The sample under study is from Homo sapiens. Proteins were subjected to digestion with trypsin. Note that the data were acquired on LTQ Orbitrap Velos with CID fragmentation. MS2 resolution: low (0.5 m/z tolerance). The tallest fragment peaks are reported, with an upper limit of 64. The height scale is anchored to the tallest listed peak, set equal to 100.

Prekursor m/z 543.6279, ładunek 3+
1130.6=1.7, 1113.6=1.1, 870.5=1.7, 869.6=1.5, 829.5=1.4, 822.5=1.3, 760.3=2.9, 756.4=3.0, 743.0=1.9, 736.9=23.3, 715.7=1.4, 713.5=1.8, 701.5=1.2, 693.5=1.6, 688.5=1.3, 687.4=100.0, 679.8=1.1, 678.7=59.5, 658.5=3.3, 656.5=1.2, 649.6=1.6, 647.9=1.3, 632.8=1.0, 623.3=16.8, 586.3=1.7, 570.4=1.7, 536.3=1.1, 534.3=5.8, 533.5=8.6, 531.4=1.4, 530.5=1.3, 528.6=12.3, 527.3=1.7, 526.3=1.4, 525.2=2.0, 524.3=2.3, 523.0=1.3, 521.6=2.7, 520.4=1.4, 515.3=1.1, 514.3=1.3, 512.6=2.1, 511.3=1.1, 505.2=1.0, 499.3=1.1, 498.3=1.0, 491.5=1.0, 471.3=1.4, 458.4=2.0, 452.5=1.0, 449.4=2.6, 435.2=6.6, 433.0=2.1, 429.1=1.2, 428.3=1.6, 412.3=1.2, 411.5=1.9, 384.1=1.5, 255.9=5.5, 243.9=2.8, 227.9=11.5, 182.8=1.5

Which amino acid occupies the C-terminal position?
Lysine, K.

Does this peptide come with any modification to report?
Yes. The peptide carries the following: carbamidomethylation on the N-terminus and propionamide on C4.

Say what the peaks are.
227.9 a2, 243.9 y2, 255.9 b2, 435.2 y8 2+, 623.3 y11 2+, 678.7 y12-H2O 2+ or y12-NH3 2+, 687.4 y12 2+, 736.9 y13 2+, 756.4 y7, 760.3 b6

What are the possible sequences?
[+57.0215]-VVQC[+71.0371]SDLGLDKVPK [0.85]